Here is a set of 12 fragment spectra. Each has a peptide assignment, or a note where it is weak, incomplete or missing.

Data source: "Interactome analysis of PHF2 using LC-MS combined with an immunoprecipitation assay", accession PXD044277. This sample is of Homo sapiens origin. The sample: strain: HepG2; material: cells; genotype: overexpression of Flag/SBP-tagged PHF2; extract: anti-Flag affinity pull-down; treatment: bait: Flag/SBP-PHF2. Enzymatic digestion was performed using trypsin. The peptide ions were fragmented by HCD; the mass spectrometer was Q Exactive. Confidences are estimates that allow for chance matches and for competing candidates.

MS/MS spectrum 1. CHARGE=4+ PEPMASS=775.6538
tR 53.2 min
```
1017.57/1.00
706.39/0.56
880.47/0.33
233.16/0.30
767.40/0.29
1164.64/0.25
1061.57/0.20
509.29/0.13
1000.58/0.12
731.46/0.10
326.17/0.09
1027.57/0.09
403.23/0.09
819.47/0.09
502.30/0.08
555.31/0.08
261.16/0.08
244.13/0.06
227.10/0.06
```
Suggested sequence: IFPEVLAEQLISYGSC[+57.0215]QFPTLGFVVER
P(correct): 0.90
Runners-up: none
Chemical formula: C144H219N33O41S
Share of listed intensity explained: 68%
Bonds covered: 7 of 26
What each peak is: {"1017.57": "y9", "706.39": "y6", "233.16": "a2", "1164.64": "y10", "509.29": "y9++", "326.17": "internal PEV", "403.23": "y3", "819.47": "y7", "502.30": "y4", "261.16": "b2", "227.10": "internal PE"}

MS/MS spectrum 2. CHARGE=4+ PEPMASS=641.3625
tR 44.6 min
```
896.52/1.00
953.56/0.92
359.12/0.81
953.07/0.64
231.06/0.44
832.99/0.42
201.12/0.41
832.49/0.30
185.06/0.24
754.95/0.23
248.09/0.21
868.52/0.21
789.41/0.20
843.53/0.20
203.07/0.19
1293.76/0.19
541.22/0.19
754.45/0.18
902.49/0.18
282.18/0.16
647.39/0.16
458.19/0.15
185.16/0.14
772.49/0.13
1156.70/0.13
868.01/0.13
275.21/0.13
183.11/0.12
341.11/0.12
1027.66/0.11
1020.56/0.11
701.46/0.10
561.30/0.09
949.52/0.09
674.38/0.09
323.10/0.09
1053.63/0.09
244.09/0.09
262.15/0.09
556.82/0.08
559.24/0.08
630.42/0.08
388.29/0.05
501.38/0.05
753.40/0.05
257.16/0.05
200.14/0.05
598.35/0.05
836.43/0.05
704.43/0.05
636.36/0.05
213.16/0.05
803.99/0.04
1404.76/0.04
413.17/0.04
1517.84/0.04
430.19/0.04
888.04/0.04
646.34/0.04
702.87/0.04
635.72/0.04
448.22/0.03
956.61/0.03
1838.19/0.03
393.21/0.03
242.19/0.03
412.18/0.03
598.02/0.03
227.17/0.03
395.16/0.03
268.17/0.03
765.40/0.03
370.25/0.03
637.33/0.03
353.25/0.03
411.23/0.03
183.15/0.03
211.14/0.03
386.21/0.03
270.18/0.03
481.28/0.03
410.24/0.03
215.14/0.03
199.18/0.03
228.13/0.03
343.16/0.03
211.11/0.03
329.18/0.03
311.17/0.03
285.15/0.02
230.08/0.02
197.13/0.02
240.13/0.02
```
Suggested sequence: DDQVTVIGAGVTLHEALAAAELLKK
P(correct): 0.99
Runners-up: none
Chemical formula: C113H192N30O37
Share of listed intensity explained: 76%
Bonds covered: 21 of 24
What each peak is: {"896.52": "y18++", "953.56": "y19++ M+1", "359.12": "b3", "953.07": "y19++", "231.06": "b2", "832.99": "y16++ M+1", "201.12": "internal VT", "832.49": "y16++", "754.95": "y14++ M+1", "868.52": "y17++ M+1", "843.53": "y8", "203.07": "a2", "1293.76": "y12", "541.22": "b5-H2O", "754.45": "y14++", "647.39": "y12++", "458.19": "b4", "185.16": "internal VI-CO", "772.49": "y7", "1156.70": "y11", "868.01": "y17++", "275.21": "y2", "183.11": "internal VT-H2O", "341.11": "b3-H2O", "1027.66": "y10", "701.46": "y6", "244.09": "internal DQ", "559.24": "b5", "630.42": "y5", "388.29": "y3", "501.38": "y4", "200.14": "internal QV-CO", "598.35": "y18+++ M+1", "213.16": "internal VI", "803.99": "y15++", "430.19": "a4", "635.72": "y19+++", "956.61": "y9", "242.19": "internal LK", "598.02": "y18+++", "227.17": "internal LL", "270.18": "internal VIG", "215.14": "internal TL", "199.18": "internal LL-CO", "228.13": "internal QV", "343.16": "internal DQV", "329.18": "internal QVT", "311.17": "internal QVT-H2O", "285.15": "internal GAGV", "197.13": "internal TL-H2O"}

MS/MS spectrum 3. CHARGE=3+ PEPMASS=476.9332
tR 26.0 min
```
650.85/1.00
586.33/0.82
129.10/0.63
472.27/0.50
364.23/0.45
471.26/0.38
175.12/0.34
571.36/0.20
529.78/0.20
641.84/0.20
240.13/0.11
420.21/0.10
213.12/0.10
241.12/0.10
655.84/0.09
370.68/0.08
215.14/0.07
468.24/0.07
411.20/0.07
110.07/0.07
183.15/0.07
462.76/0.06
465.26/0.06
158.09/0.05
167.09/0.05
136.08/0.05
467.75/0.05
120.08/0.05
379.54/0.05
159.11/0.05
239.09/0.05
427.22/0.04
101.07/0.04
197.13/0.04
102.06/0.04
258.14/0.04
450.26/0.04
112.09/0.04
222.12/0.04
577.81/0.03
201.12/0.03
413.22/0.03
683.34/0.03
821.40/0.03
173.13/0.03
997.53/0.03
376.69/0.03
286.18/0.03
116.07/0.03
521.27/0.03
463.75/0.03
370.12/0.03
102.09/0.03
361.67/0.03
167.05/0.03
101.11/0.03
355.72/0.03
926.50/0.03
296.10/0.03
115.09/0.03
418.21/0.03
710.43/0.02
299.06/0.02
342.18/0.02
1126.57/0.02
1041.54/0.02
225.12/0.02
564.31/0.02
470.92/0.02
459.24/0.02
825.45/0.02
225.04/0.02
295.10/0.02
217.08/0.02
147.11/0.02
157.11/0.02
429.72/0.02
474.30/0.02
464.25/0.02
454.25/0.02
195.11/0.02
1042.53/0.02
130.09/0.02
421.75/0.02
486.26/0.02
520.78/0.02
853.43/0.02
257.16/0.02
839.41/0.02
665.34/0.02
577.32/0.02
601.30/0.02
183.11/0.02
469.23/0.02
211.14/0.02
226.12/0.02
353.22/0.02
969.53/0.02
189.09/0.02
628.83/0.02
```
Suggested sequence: KELDTDRPSLVR
P(correct): 0.99
Runners-up: none
Chemical formula: C60H105N19O21
Share of listed intensity explained: 65%
Bonds covered: 10 of 11
What each peak is: {"650.85": "y11++", "586.33": "y10++", "472.27": "y8++", "364.23": "y6++", "471.26": "prec-NH3+++", "175.12": "y1", "571.36": "y5", "529.78": "y9++", "641.84": "y11-H2O++", "240.13": "b2-H2O", "241.12": "b2-NH3", "468.24": "b4-H2O", "158.09": "y1-NH3", "102.06": "immonium E", "258.14": "b2", "112.09": "immonium R-NH3", "577.81": "y10-NH3++", "201.12": "internal SL", "173.13": "internal SL-CO", "286.18": "y5++", "521.27": "y9-NH3++", "101.11": "a1", "355.72": "y6-NH3++", "926.50": "y8-NH3", "710.43": "y6-NH3", "1041.54": "y9-NH3", "470.92": "prec-H2O+++", "217.08": "internal DT", "157.11": "y1-H2O", "429.72": "b7++", "474.30": "y4", "1042.53": "b9", "421.75": "y7++", "486.26": "b4", "520.78": "y9-H2O++", "257.16": "y2-NH3", "577.32": "y10-H2O++", "183.11": "internal SL-H2O", "469.23": "b4-NH3", "353.22": "b3-H2O", "189.09": "internal DT-CO"}

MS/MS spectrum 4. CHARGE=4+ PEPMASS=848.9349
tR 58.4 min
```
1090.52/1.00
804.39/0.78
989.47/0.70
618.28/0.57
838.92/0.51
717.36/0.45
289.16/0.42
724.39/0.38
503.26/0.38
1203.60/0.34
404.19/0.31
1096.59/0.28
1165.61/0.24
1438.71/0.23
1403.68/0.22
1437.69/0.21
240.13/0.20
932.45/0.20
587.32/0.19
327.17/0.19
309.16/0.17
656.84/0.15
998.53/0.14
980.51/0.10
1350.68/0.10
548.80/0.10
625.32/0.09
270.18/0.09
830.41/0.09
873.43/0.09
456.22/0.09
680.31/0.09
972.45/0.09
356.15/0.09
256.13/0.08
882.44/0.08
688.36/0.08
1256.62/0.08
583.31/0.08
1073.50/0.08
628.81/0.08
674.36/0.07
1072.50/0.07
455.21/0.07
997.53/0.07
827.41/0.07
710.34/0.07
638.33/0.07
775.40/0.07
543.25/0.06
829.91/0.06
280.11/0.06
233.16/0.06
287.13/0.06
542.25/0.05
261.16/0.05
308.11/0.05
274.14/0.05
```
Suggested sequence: IGVPEEVSSVVC[+57.0215]FLLSPAASFITGQSVDVDGGR
P(correct): 0.99
Runners-up: none
Chemical formula: C149H238N38O50S
Share of listed intensity explained: 83%
Bonds covered: 21 of 32
What each peak is: {"1090.52": "y11", "804.39": "y8", "989.47": "y10", "618.28": "y6", "838.92": "y17++", "717.36": "y7", "289.16": "y3", "724.39": "b7", "503.26": "y5", "1203.60": "y12", "404.19": "y4", "1096.59": "b11", "1403.68": "b13", "1437.69": "y14", "240.13": "internal PAA", "932.45": "y9", "587.32": "internal PAASFI", "327.17": "internal SPAA", "1350.68": "y13", "625.32": "b6", "270.18": "b3", "830.41": "y17-NH3++", "873.43": "y18-H2O++", "972.45": "y10-NH3", "356.15": "internal PEE", "256.13": "internal SPA", "882.44": "y18++", "1256.62": "b12", "1073.50": "y11-H2O M+1", "1072.50": "y11-H2O", "455.21": "internal VPEE", "997.53": "b10", "710.34": "y14-H2O++", "829.91": "y17-H2O++", "280.11": "internal C[+57.0215]F-CO", "233.16": "internal FL-CO", "287.13": "internal TGQ", "542.25": "internal PEEVS", "261.16": "internal FL", "308.11": "internal C[+57.0215]F", "274.14": "internal VSS"}

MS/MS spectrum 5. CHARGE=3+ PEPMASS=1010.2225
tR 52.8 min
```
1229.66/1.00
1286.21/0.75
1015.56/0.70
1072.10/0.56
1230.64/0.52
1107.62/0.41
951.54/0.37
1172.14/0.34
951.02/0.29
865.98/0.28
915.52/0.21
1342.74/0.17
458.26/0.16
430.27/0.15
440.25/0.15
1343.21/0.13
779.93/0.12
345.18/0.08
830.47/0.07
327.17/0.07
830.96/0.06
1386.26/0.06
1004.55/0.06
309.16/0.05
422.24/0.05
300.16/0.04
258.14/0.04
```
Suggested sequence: LGSSLLDEAIEAVATGLSTAVYQRPLTPR
P(correct): 0.90
Runners-up: none
Chemical formula: C133H222N36O44
Share of listed intensity explained: 83%
Bonds covered: 13 of 28
What each peak is: {"1229.66": "y23++", "1286.21": "y24++", "1015.56": "y19++", "1072.10": "y20++", "1107.62": "y21++", "1172.14": "y22++", "951.02": "y18++", "865.98": "y16++", "915.52": "y17++", "1342.74": "y25++", "458.26": "b5", "430.27": "a5", "440.25": "b5-H2O", "779.93": "y14++", "345.18": "b4", "830.47": "y15++", "327.17": "b4-H2O", "1386.26": "y26++", "1004.55": "prec-NH3+++", "300.16": "internal EAV", "258.14": "b3"}

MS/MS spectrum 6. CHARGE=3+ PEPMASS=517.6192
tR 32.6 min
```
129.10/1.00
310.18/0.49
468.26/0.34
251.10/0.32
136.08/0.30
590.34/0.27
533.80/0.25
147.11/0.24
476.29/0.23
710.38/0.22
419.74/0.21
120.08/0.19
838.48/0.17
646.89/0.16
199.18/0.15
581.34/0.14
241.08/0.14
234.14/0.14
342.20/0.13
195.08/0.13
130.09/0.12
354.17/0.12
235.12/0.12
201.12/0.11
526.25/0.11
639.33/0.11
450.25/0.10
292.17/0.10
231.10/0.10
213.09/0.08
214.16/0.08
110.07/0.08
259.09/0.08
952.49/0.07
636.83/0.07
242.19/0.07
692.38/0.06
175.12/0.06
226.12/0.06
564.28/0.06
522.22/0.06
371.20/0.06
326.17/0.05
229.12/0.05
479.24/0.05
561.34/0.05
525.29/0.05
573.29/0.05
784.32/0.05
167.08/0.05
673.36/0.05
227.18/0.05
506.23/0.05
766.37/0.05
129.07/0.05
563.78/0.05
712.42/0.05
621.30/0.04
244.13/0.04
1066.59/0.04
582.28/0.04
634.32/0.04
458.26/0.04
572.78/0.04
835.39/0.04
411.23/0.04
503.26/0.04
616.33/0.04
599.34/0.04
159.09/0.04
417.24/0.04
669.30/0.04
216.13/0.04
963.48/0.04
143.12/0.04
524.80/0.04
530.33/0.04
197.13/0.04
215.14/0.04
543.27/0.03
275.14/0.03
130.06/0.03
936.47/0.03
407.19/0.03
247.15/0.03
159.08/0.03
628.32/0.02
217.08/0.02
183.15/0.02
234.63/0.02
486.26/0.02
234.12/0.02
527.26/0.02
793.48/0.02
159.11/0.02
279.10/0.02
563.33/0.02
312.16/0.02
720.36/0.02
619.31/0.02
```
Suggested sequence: EELLDIKELPHSK
P(correct): 0.99
Runners-up: none
Chemical formula: C69H115N17O23
Share of listed intensity explained: 52%
Bonds covered: 11 of 12
What each peak is: {"129.10": "y1-H2O", "468.26": "y4", "590.34": "y10++", "533.80": "y9++", "147.11": "y1", "476.29": "y8++", "710.38": "y6", "419.74": "y7++", "838.48": "y7", "646.89": "y11++", "581.34": "y5", "241.08": "b2-H2O", "234.14": "y2", "342.20": "internal LLD", "130.09": "y1-NH3", "354.17": "b3-H2O", "450.25": "y4-H2O", "231.10": "a2", "110.07": "immonium H", "259.09": "b2", "952.49": "b8-H2O", "692.38": "y6-H2O", "226.12": "y4-NH3++", "371.20": "y3", "525.29": "y9-NH3++", "1066.59": "y9", "582.28": "b5-H2O", "411.23": "y7-NH3++", "216.13": "y2-H2O", "524.80": "y9-H2O++", "234.63": "y4++", "486.26": "internal DIKE", "563.33": "y5-H2O"}

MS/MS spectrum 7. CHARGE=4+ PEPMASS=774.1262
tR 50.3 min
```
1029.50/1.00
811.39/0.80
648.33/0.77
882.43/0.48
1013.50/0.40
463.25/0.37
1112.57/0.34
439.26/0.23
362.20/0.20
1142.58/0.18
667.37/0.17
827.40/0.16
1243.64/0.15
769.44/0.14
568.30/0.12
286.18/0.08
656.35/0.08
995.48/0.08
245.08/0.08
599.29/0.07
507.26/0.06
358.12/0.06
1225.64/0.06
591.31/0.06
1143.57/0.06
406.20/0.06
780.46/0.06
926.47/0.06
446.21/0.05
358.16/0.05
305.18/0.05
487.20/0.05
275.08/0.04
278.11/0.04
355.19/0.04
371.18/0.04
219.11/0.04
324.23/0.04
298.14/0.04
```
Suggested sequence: SVVC[+57.0215]PILDEVIMGYNC[+57.0215]TIFAYGQTGTGK
P(correct): 0.99
Runners-up: none
Chemical formula: C136H213N33O43S3
Share of listed intensity explained: 91%
Bonds covered: 17 of 27
What each peak is: {"1029.50": "y10", "811.39": "y8", "648.33": "y7", "882.43": "y9", "1013.50": "b9", "463.25": "y5", "1112.57": "b10", "439.26": "internal PILD", "362.20": "y4", "1142.58": "y11", "667.37": "internal PILDEV", "1243.64": "y12", "769.44": "b7", "568.30": "internal PILDE", "286.18": "b3", "656.35": "b6", "995.48": "b9-H2O", "245.08": "internal DE", "1225.64": "b11", "591.31": "y6", "406.20": "y8++", "446.21": "b4", "358.16": "internal LDE", "305.18": "y3", "275.08": "internal NC[+57.0215]", "278.11": "internal YN", "371.18": "internal C[+57.0215]PI", "219.11": "internal FA", "324.23": "internal PIL"}

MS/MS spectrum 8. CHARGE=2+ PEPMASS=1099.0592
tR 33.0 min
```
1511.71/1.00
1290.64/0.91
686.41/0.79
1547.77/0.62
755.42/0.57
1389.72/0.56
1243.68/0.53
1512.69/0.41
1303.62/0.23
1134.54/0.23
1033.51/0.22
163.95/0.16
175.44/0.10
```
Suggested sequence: unidentified

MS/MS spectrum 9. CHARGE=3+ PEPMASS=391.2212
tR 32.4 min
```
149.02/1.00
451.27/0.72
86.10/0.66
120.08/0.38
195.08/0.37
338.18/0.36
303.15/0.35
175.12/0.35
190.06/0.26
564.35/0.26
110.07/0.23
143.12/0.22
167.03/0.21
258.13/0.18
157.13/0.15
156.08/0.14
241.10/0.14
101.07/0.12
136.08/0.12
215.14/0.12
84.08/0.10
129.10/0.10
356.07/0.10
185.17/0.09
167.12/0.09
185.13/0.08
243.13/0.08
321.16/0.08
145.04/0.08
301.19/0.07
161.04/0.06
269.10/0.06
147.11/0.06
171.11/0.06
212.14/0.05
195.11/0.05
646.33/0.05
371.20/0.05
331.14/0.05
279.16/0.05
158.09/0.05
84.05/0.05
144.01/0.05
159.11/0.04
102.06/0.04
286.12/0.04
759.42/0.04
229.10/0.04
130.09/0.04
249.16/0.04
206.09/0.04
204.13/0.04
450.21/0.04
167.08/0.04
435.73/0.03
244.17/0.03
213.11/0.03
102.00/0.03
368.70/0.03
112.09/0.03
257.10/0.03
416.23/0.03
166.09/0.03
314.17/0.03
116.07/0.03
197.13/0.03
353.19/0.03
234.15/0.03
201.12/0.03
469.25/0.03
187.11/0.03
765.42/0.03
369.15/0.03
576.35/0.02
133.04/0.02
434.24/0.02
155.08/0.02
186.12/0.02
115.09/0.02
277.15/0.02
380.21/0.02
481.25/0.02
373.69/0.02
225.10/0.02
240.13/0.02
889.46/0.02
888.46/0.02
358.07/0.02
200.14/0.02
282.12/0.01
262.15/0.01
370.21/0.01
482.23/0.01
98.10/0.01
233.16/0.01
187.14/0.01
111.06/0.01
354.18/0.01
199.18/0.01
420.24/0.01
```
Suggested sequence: VALEIFQHSK
P(correct): 0.90
Runners-up: none
Chemical formula: C54H86N14O15
Share of listed intensity explained: 26%
Bonds covered: 7 of 9
What each peak is: {"86.10": "immonium L/I", "120.08": "immonium F", "110.07": "immonium H", "143.12": "a2", "101.07": "immonium Q", "84.08": "immonium K-NH3", "129.10": "y1-H2O", "147.11": "y1", "171.11": "b2", "646.33": "y5", "371.20": "y3", "84.05": "immonium E-H2O", "102.06": "immonium E", "759.42": "y6", "130.09": "y1-NH3", "435.73": "y7-H2O++", "314.17": "internal ALE", "353.19": "y3-H2O", "234.15": "y2", "380.21": "y6++", "481.25": "y4-H2O", "889.46": "y7 M+1", "888.46": "y7", "482.23": "y4-NH3", "354.18": "y3-NH3"}

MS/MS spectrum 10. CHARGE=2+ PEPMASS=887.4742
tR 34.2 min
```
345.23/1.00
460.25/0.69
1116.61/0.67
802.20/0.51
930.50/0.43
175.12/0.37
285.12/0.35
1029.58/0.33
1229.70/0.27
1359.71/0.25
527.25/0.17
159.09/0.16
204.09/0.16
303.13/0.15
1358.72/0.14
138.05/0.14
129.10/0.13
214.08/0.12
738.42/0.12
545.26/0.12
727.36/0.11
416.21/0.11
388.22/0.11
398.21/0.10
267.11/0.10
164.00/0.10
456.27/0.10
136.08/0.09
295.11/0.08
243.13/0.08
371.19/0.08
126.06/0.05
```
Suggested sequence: unassigned

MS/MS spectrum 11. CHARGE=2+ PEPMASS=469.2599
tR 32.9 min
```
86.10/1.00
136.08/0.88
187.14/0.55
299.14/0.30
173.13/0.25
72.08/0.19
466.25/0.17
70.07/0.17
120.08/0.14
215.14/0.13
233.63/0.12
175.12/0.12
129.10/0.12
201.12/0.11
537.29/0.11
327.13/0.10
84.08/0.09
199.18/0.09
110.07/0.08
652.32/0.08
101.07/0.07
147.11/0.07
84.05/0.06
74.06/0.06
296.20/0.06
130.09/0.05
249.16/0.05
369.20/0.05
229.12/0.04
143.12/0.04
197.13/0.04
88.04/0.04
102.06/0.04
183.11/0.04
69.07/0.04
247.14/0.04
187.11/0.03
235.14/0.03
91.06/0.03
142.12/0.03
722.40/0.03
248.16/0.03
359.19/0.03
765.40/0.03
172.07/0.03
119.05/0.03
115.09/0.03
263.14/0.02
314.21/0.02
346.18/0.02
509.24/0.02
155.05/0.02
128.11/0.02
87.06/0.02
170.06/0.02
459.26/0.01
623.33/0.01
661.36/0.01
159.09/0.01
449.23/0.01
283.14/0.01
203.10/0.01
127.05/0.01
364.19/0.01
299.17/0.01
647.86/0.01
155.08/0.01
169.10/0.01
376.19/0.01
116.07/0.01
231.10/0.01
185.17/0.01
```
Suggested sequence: unidentified

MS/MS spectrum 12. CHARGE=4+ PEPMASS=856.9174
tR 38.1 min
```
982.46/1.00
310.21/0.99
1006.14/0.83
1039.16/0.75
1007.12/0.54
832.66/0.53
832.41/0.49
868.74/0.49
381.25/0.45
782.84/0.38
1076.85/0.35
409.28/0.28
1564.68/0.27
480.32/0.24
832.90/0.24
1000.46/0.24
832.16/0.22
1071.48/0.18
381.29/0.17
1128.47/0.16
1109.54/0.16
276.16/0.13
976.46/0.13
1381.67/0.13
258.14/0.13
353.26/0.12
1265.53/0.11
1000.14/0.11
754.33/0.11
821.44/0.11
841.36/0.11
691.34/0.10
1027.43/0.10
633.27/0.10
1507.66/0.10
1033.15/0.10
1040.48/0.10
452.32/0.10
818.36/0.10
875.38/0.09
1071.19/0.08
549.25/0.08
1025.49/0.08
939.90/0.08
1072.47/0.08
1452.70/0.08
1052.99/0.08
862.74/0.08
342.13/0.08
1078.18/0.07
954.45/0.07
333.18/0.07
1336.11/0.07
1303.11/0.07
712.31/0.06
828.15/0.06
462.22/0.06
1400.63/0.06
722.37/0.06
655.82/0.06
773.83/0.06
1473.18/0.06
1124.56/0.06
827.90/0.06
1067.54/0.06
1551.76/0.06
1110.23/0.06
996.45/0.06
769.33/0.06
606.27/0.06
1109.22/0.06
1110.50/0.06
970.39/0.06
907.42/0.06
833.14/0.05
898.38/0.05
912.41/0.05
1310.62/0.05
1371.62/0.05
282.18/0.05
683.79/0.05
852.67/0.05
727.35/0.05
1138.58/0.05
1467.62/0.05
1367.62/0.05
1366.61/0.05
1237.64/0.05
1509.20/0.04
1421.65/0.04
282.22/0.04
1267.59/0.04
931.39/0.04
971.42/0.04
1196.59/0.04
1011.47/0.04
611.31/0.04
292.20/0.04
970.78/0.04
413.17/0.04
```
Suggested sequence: no confident match